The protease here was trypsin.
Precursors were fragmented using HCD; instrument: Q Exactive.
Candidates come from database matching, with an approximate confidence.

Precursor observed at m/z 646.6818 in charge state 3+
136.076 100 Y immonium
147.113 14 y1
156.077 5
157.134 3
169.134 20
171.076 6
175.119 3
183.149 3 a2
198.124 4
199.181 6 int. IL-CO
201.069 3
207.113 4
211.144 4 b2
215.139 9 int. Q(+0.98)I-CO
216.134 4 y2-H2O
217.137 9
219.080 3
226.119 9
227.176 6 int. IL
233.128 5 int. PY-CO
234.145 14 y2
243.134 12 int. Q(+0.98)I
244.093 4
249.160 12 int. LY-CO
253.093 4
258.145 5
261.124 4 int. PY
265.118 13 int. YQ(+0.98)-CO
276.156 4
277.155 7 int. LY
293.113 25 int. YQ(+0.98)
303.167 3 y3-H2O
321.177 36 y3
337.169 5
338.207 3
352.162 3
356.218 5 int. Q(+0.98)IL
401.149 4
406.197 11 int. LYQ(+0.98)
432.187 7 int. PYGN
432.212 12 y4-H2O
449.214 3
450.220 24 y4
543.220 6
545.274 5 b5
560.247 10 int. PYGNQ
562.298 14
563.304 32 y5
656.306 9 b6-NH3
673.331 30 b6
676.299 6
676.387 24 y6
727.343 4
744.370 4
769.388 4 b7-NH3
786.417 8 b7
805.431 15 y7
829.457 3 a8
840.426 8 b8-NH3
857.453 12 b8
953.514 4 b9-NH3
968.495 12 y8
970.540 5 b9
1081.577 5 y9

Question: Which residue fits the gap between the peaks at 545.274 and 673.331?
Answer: Here the gap is 128.057, a match for glutamine (Q) with its residue mass of 128.059.

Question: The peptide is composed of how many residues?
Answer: A total of 17 residues.

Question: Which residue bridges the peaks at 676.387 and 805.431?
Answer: The residue matching the gap of 129.044 is glutamine (Q) with deamidation, residue mass 129.043.

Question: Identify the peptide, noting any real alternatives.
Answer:
1. LPYGNQLALYQ(+0.98)ILESSK (prob. 99%)

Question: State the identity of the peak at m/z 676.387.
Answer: m/z 676.387: y6, the last 6 residues (ILESSK), charge 1+.

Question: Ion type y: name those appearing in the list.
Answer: y1, y2, y3, y4, y5, y6, y7, y8 and y9.